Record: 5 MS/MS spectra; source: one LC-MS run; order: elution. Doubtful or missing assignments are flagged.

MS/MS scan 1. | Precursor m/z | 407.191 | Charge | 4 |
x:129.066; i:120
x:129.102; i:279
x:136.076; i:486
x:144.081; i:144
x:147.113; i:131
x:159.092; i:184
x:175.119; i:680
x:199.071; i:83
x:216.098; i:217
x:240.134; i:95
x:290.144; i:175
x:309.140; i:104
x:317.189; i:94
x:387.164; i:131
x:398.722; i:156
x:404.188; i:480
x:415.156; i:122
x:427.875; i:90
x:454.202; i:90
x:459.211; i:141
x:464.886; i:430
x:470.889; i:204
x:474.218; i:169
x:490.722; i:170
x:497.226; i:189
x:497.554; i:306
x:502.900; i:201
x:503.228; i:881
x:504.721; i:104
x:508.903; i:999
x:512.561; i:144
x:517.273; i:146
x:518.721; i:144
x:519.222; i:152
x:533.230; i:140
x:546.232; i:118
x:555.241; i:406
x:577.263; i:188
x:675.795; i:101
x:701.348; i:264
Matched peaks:
- 175.119: y1 +R
- 290.144: y2 +D
- 404.188: y3 +N
- 517.273: y4 +L
- 577.263: y9(2+)
- 427.875: y10(3+) +K
- 470.889: y11(3+) +E
- 508.903: y12(3+) +N
- 216.098: b2 +TN
- 701.348: b6
- 555.241: b9(2+) +LQE[Cation:Ca]
- 387.164: y3-NH3
- 454.202: y7-H2O(2+)
- 518.721: y8-H2O(2+)
- 199.071: b2-NH3
- 546.232: b9-H2O(2+)
- 519.222: y8-H2O(2+) 13C
Interpretation: TNEKVELQELNDR with a calcium ion in place of two protons (+37.947 Da) (unlocalised)
Reliability: high, 90%
Other contenders: nothing close

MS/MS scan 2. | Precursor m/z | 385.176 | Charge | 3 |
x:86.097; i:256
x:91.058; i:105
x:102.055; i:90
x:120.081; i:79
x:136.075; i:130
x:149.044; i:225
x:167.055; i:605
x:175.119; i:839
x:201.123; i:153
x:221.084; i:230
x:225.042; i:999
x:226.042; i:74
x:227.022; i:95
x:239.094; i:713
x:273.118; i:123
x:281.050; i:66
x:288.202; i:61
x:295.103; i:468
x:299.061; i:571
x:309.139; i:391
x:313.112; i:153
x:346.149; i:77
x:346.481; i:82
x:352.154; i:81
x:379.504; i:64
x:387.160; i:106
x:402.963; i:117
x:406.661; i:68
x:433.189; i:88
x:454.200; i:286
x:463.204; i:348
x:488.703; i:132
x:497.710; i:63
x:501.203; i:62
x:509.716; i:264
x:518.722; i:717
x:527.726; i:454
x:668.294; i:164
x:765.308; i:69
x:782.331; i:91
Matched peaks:
- 175.119: y1 +R
- 406.661: y6(2+)
- 463.204: y7(2+) +L
- 309.139: y7(3+)
- 527.726: y8(2+) +E
- 352.154: y8(3+)
- 273.118: y2-NH3
- 387.160: y3-NH3
- 454.200: y7-H2O(2+)
- 518.722: y8-H2O(2+)
- 201.123: a2
- 379.504: parent-NH3(3+)
- 86.097: immonium L/I
- 102.055: immonium E
Interpretation: VELQELNDR + a calcium ion in place of two protons (+37.947 Da) (site open)
Reliability: high, 90%
Other contenders: nothing close

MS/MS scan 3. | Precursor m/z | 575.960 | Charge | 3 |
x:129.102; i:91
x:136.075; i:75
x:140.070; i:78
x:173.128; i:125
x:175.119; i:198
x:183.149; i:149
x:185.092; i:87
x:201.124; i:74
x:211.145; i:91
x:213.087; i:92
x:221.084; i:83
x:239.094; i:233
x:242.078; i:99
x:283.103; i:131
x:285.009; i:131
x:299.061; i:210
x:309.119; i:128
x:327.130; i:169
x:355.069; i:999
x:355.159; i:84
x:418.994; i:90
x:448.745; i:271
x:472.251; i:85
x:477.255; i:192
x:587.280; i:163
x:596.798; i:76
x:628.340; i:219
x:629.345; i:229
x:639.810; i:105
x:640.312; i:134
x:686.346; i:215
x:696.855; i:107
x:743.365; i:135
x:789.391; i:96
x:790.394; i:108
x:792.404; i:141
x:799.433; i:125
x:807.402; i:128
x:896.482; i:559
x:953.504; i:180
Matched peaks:
- 472.251: y4
- 587.280: y5 +D
- 686.346: y6 +V
- 799.433: y7 +L
- 896.482: y8 +P
- 448.745: y8(2+)
- 129.102: y1-H2O
- 213.087: b2-H2O
- 327.130: b3-H2O
Interpretation: ETNLD[Carbamidomethyl]SLPLVDTHSK
Reliability: very low, 35%
Other contenders: nothing close

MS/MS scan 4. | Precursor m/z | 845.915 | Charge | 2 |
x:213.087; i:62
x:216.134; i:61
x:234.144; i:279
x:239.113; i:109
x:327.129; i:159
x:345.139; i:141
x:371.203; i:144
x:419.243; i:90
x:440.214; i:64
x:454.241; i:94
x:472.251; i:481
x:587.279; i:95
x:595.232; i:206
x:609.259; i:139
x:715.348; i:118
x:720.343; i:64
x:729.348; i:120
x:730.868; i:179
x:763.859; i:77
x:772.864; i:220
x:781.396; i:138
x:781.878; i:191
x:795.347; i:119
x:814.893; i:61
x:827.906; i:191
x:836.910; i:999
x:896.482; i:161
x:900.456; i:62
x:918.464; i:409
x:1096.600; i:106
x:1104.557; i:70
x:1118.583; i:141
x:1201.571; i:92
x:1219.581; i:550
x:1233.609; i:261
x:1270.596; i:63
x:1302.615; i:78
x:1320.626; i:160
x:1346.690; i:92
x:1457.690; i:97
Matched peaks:
- 234.144: y2 +SK
- 371.203: y3 +H
- 472.251: y4 +T
- 587.279: y5 +D
- 896.482: y8 +PLV
- 1096.600: y10 +SL
- 1233.609: y11 +D[Cation:Na]
- 1346.690: y12 +L
- 730.868: y13(2+) +N
- 781.396: y14(2+) +T
- 345.139: b3 +ETN
- 595.232: b5 +LD[Cation:Na]
- 795.347: b7 +SL
- 1104.557: b10 +PLV
- 1219.581: b11 +D
- 1320.626: b12 +T
- 1457.690: b13 +H
- 729.348: b13(2+)
- 772.864: b14(2+) +S
- 216.134: y2-H2O
- 454.241: y4-H2O
- 213.087: b2-H2O
- 327.129: b3-H2O
- 440.214: b4-H2O
- 1201.571: b11-H2O
- 1302.615: b12-H2O
- 720.343: b13-H2O(2+)
- 763.859: b14-H2O(2+)
- 836.910: parent-H2O(2+)
- 239.113: internal-TH
Interpretation: ETNLDSLPLVDTHSK with a sodium ion in place of a proton (+21.982 Da) (unlocalised)
Reliability: high, 90%
Other contenders: nothing close

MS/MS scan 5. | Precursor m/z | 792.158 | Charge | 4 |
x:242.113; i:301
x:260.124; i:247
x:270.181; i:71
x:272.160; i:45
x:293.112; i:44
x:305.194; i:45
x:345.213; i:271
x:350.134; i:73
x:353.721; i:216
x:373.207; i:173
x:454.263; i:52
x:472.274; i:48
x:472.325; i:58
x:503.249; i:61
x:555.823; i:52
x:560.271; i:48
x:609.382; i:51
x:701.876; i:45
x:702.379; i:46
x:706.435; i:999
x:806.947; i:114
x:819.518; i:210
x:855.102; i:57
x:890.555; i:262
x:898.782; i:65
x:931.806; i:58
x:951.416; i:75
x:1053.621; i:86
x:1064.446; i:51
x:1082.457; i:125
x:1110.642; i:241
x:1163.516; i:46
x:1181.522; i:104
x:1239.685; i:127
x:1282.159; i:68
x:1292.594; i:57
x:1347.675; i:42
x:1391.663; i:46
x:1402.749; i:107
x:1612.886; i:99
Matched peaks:
- 472.325: y4
- 609.382: y5 +H
- 305.194: y5(2+)
- 706.435: y6 +P
- 353.721: y6(2+)
- 819.518: y7 +L
- 890.555: y8 +A
- 1053.621: y9 +Y
- 1110.642: y10 +G
- 555.823: y10(2+)
- 1239.685: y11 +E
- 1402.749: y12 +Y
- 701.876: y12(2+)
- 1612.886: y14 +PI
- 806.947: y14(2+)
- 1282.159: y24(2+)
- 855.102: y24(3+)
- 1347.675: y25(2+) +M
- 931.806: y26(3+) +V
- 260.124: b3 +TTG
- 373.207: b4 +I
- 472.274: b5 +V
- 345.213: y6-NH3(2+)
- 242.113: b3-H2O
- 454.263: b5-H2O
- 270.181: internal-GIV
- 272.160: internal-TGI
- 293.112: internal-YE
- 350.134: internal-YEG
- 503.249: internal-PIYE
- 560.271: internal-PIYEG
- 702.379: y12(2+) 13C
Interpretation: TTGIVMDSGD[Dehydrated]GVTHTVPIYEGYALPHAILR
Reliability: very low, 10%
Other contenders: TTGIVMD[Dehydrated]SGDGVTHTVPIYEGYALPHAILR (very low, 10%); TTGIVMDS[Dehydrated]GDGVTHTVPIYEGYALPHAILR (very low, 5%)
Localization is not certain.

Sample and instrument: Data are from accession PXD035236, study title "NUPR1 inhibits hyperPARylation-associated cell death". The sample derives from Homo sapiens. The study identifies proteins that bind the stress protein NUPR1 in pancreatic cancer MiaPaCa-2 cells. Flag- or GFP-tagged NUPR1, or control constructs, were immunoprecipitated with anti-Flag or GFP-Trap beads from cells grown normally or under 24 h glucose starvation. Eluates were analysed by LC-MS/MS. Experimental condition: strain: MiaPaCa-2; material: cell lysate immunoprecipitate; genotype: Flag-NUPR1 overexpression; treatment: control (complete DMEM); time: 24 h; extract: anti-Flag immunoprecipitation. The digesting enzyme was trypsin. Spectra were acquired by HCD fragmentation; the instrument was Q Exactive Plus.